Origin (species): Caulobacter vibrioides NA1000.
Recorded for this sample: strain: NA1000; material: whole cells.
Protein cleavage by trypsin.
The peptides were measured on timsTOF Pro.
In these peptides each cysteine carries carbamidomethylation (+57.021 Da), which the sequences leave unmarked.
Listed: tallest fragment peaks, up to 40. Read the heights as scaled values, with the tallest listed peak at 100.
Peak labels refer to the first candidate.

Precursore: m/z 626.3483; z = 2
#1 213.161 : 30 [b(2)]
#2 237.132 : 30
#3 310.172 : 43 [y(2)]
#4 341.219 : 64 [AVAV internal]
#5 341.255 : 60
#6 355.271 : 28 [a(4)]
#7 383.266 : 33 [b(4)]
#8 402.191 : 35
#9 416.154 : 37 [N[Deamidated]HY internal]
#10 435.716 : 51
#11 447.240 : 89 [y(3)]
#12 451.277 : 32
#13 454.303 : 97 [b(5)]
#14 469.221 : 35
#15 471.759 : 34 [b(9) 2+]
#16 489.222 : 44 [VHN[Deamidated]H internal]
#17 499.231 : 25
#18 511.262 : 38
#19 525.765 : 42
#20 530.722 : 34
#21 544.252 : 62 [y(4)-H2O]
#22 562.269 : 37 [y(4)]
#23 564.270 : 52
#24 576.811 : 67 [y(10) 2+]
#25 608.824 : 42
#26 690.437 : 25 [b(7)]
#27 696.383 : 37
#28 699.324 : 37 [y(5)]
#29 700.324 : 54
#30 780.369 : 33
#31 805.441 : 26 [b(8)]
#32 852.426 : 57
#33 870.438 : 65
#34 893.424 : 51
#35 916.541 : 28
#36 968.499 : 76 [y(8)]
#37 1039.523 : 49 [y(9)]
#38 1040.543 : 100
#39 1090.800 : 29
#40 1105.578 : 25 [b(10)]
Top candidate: VLAVAVHN[Deamidated]HYK [near certain]
Modifications: deamidation on N8
Theoretical neutral mass: 1250.6772 Da
Precursor mass error: +3.9 ppm
Cleavages seen: 10 of 10
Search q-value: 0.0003
From protein: ATP-dependent Clp protease ATP-binding subunit ClpX (clpX, B8GX14)
Protein's organism: Caulobacter vibrioides
Observed mass: 1250.682 Da
Residues whose order the peaks leave open: none